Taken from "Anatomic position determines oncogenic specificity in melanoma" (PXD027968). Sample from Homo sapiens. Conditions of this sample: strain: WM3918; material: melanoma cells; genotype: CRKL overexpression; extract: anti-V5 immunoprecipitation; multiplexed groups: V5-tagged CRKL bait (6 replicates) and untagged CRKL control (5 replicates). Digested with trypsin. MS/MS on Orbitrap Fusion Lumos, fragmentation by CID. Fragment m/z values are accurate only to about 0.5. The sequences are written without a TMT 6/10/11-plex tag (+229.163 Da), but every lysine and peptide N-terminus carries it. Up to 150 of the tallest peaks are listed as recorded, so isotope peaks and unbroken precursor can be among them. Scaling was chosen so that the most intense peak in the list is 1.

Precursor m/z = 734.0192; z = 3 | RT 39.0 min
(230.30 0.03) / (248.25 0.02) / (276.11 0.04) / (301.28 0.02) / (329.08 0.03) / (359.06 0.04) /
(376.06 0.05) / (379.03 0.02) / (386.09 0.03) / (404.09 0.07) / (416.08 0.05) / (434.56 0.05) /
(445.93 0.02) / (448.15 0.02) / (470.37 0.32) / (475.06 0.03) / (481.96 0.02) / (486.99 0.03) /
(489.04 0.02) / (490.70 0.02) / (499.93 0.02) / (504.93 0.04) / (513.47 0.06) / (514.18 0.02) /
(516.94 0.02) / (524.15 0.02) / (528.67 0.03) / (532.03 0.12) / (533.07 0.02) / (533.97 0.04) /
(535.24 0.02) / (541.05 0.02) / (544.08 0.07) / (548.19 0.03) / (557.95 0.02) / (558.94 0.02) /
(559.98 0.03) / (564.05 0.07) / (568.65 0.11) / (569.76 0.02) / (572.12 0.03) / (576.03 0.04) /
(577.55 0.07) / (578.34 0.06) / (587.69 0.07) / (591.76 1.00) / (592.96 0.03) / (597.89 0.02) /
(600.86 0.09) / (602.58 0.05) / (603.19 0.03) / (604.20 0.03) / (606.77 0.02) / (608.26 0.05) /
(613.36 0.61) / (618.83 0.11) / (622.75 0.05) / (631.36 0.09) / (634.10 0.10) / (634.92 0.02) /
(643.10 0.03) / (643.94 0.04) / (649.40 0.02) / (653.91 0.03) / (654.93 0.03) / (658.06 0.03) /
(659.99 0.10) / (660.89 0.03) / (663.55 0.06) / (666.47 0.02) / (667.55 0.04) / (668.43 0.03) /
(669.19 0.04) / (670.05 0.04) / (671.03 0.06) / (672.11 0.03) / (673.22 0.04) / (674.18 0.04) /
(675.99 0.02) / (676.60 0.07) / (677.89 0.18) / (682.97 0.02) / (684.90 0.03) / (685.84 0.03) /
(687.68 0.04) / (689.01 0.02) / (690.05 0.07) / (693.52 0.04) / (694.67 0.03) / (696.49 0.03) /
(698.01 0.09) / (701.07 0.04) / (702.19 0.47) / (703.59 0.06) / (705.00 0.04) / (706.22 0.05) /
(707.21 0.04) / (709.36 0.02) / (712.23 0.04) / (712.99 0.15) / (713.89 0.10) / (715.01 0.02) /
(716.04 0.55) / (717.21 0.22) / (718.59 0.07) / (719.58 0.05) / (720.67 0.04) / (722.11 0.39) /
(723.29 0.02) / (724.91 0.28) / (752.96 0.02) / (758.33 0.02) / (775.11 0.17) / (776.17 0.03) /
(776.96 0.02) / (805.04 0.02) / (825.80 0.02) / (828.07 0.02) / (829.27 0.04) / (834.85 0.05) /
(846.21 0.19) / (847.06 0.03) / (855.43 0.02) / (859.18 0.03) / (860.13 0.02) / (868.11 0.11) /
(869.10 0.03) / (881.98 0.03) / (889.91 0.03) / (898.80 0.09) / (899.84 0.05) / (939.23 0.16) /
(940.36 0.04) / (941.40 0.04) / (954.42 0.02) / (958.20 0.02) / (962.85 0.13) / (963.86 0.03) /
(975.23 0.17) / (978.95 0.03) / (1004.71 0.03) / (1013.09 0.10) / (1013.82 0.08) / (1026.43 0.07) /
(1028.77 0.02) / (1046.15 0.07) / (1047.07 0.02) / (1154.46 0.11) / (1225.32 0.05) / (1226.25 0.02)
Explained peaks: y3 (404.09) | y4 (532.03) | y5 (659.99) | y6 (775.11) | y7 (846.21) | y8 (975.23) | y11++ (631.36) | b2 (416.08) | b3 (544.08) | b6 (868.11) | b7 (939.23) | b9 (1154.46) | b10 (1225.32) | b10++ (613.36) | b11++ (677.89) | b12++ (712.99) | b15++ (898.80) | b16++ (962.85) | b17++ (1013.09) | b9-H2O++ (568.65) | y4 isotope (533.07) | y5 isotope (660.89) | y6 isotope (776.17) | y7 isotope (847.06) | b6 isotope (869.10) | b7 isotope (940.36) | b10 isotope (1226.25)
First choice: DAQD(-h2o)VQASQAEADQQQTR (confidence 65%); or D(-h2o)AQDVQASQAEADQQQTR (confidence 20%); or something unlisted (confidence 15%)
Species: Homo sapiens; Neutral mass: 2199.036 Da